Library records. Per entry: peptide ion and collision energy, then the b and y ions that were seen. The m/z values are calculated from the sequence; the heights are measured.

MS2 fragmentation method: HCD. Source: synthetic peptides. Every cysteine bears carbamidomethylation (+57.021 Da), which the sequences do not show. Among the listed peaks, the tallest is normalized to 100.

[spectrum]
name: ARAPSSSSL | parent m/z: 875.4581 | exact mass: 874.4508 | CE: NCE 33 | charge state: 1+
| MZ | int | annotation |
| ----- | ----- | ----- |
| 219.134 | 5 | y2 |
| 228.146 | 42 | b2 |
| 299.183 | 50 | b3 |
| 393.198 | 5 | y4 |
| 480.230 | 3 | y5 |
| 483.267 | 5 | b5 |
| 570.299 | 8 | b6 |
| 577.283 | 100 | y6 |
| 648.320 | 39 | y7 |
| 657.331 | 8 | b7 |
| 744.363 | 18 | b8 |
| 804.421 | 5 | y8 |

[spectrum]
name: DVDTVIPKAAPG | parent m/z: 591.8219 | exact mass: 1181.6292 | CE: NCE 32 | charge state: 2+
| MZ | int | annotation |
| ----- | ----- | ----- |
| 173.092 | 85 | y2 |
| 215.103 | 48 | b2 |
| 244.129 | 6 | y3 |
| 270.661 | 1 | y6^2+ |
| 315.166 | 1 | y4 |
| 330.130 | 20 | b3 |
| 431.177 | 39 | b4 |
| 443.261 | 5 | y5 |
| 530.246 | 20 | b5 |
| 540.314 | 100 | y6 |
| 643.330 | 8 | b6 |
| 653.398 | 50 | y7 |
| 752.466 | 9 | y8 |
| 853.514 | 6 | y9 |
| 939.515 | 6 | b9 |
| 968.541 | 12 | y10 |
| 1010.552 | 11 | b10 |

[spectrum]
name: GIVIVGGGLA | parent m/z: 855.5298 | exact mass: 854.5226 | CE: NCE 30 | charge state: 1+
| MZ | int | annotation |
| ----- | ----- | ----- |
| 171.113 | 14 | b2 |
| 203.139 | 2 | y2 |
| 270.181 | 100 | b3 |
| 317.182 | 2 | y4 |
| 374.203 | 5 | y5 |
| 383.265 | 57 | b4 |
| 473.272 | 17 | y6 |
| 482.334 | 12 | b5 |
| 539.355 | 4 | b6 |
| 586.356 | 5 | y7 |
| 596.377 | 5 | b7 |
| 653.398 | 15 | b8 |
| 685.424 | 1 | y8 |
| 766.482 | 3 | b9 |

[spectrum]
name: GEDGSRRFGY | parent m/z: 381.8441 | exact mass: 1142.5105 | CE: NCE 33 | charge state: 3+
| MZ | int | annotation |
| ----- | ----- | ----- |
| 182.081 | 32 | y1 |
| 187.071 | 12 | b2 |
| 239.103 | 10 | y2 |
| 393.206 | 4 | y6^2+ |
| 421.717 | 100 | y7^2+ |
| 453.215 | 13 | b8^2+ |
| 479.230 | 73 | y8^2+ |
| 542.272 | 7 | y4 |
| 543.752 | 9 | y9^2+ |

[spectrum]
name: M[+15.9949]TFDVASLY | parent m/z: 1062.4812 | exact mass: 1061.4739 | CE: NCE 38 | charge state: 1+
| MZ | int | annotation |
| ----- | ----- | ----- |
| 182.081 | 3 | y1 |
| 249.090 | 100 | b2 |
| 295.165 | 3 | y2 |
| 396.159 | 33 | b3 |
| 511.186 | 68 | b4 |
| 610.254 | 4 | b5 |

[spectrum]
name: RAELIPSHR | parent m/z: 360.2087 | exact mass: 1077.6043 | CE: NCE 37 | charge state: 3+
| MZ | int | annotation |
| ----- | ----- | ----- |
| 175.119 | 36 | y1 |
| 228.146 | 8 | b2 |
| 248.635 | 5 | y4^2+ |
| 312.178 | 9 | y2 |
| 357.188 | 100 | b3 |
| 399.210 | 23 | y3 |
| 470.272 | 43 | b4 |
| 496.263 | 47 | y4 |
| 583.356 | 2 | b5 |

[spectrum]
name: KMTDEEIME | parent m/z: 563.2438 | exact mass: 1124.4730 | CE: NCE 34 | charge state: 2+
| MZ | int | annotation |
| ----- | ----- | ----- |
| 148.060 | 100 | y1 |
| 260.143 | 3 | b2 |
| 279.101 | 59 | y2 |
| 361.190 | 4 | b3 |
| 476.217 | 7 | b4 |
| 605.260 | 7 | b5 |
| 734.303 | 35 | b6 |
| 847.387 | 36 | b7 |
| 978.427 | 5 | b8 |

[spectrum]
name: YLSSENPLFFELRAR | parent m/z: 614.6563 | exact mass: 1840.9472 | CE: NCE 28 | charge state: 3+
| MZ | int | annotation |
| ----- | ----- | ----- |
| 277.155 | 11 | b2 |
| 364.187 | 1 | b3 |
| 574.832 | 4 | y9^2+ |
| 631.854 | 7 | y10^2+ |
| 696.375 | 4 | y11^2+ |
| 739.891 | 10 | y12^2+ |
| 783.407 | 100 | y13^2+ |
| 839.949 | 9 | y14^2+ |

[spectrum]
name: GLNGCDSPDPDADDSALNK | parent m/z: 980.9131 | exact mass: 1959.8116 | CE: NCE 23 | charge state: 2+
| MZ | int | annotation |
| ----- | ----- | ----- |
| 147.113 | 11 | y1 |
| 261.156 | 33 | y2 |
| 285.156 | 7 | b3 |
| 342.177 | 5 | b4 |
| 374.240 | 22 | y3 |
| 445.277 | 11 | y4 |
| 502.208 | 8 | b5 |
| 532.309 | 19 | y5 |
| 617.235 | 33 | b6 |
| 647.336 | 16 | y6 |
| 704.267 | 41 | b7 |
| 762.363 | 16 | y7 |
| 801.320 | 1 | b8 |
| 810.328 | 4 | y15^2+ |
| 833.400 | 19 | y8 |
| 838.839 | 33 | y16^2+ |
| 895.860 | 59 | y17^2+ |
| 916.346 | 75 | b9 |
| 948.427 | 4 | y9 |
| 952.402 | 3 | y18^2+ |
| 1045.480 | 100 | y10 |
| 1128.426 | 15 | b11 |
| 1160.507 | 7 | y11 |
| 1199.463 | 8 | b12 |
| 1257.559 | 86 | y12 |
| 1314.490 | 8 | b13 |
| 1344.591 | 32 | y13 |
| 1429.517 | 8 | b14 |
| 1459.618 | 14 | y14 |
| 1516.549 | 3 | b15 |
| 1587.586 | 4 | b16 |
| 1700.670 | 7 | b17 |

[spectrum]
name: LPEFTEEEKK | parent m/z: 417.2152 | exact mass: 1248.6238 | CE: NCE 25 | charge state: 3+
| MZ | int | annotation |
| ----- | ----- | ----- |
| 138.108 | 2 | y2^2+ |
| 147.113 | 4 | y1 |
| 202.629 | 1 | y3^2+ |
| 211.144 | 3 | b2 |
| 267.150 | 1 | y4^2+ |
| 275.208 | 6 | y2 |
| 382.195 | 2 | y6^2+ |
| 404.250 | 3 | y3 |
| 455.729 | 5 | y7^2+ |
| 487.255 | 1 | b4 |
| 520.251 | 9 | y8^2+ |
| 533.293 | 6 | y4 |
| 568.777 | 100 | y9^2+ |
| 588.303 | 1 | b5 |
| 662.336 | 3 | y5 |
| 763.383 | 5 | y6 |
| 910.452 | 10 | y7 |
| 1039.494 | 4 | y8 |